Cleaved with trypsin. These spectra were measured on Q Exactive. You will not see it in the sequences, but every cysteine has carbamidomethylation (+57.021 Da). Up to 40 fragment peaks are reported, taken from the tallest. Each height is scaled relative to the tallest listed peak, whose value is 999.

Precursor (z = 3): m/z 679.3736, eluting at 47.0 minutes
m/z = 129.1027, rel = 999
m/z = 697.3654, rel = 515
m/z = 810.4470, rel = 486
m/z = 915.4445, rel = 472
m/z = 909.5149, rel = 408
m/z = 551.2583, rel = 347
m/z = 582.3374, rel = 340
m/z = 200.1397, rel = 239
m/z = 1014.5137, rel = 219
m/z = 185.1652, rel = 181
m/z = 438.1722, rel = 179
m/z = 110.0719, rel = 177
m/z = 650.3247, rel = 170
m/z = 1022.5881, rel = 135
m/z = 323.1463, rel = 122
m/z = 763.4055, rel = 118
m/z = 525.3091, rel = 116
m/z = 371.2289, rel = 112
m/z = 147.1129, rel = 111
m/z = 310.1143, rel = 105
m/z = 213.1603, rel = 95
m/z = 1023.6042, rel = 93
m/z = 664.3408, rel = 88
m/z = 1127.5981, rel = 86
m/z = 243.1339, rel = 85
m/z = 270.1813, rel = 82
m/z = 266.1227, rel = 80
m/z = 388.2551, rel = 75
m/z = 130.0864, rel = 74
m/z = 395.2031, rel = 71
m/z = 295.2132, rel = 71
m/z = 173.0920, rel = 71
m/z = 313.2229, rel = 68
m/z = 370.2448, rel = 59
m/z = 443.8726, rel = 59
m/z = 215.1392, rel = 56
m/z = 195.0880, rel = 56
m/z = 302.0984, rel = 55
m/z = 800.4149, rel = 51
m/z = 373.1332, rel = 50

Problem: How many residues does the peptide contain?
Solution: Its length is 19 residues.

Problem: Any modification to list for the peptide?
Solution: Yes. Modification list: deamidation on N14.

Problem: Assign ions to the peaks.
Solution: 110.0719: immonium H, 129.1027: y1-H2O, 130.0864: y1-NH3, 147.1129: y1, 173.0920: internal TA, 185.1652: internal VL-CO, 195.0880: internal GH, 200.1397: b2, 213.1603: internal VL, 215.1392: internal IE-CO, 243.1339: internal IE, 266.1227: internal HQ, 295.2132: b3-H2O, 302.0984: internal ADD, 310.1143: internal N[+0.9840]GH, 313.2229: b3, 323.1463: internal GHQ, 370.2448: y3-H2O, 371.2289: y3-NH3, 373.1332: internal AADD, 388.2551: y3, 438.1722: internal N[+0.9840]GHQ, 525.3091: y4, 582.3374: y5, 697.3654: y6, 800.4149: b8, 810.4470: y7, 909.5149: y8, 915.4445: b9, 1014.5137: b10, 1022.5881: y9, 1127.5981: b11

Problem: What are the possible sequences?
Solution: AKIETAADDVLVIN[+0.9840]GHQIK, probability 99%

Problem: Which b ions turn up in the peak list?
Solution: b2, b3, b8, b9, b10 and b11.

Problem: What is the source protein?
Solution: Glyceraldehyde-3-phosphate dehydrogenase (gapA, A0A0B7GZA6, Treponema phagedenis), residues 60 to 78; the same sequence is also encoded elsewhere (other genes: 1).

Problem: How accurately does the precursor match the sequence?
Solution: Compared with the calculated m/z (679.3723), the error amounts to +2.0 ppm.

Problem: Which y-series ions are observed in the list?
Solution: y1, y3, y4, y5, y6, y7, y8 and y9.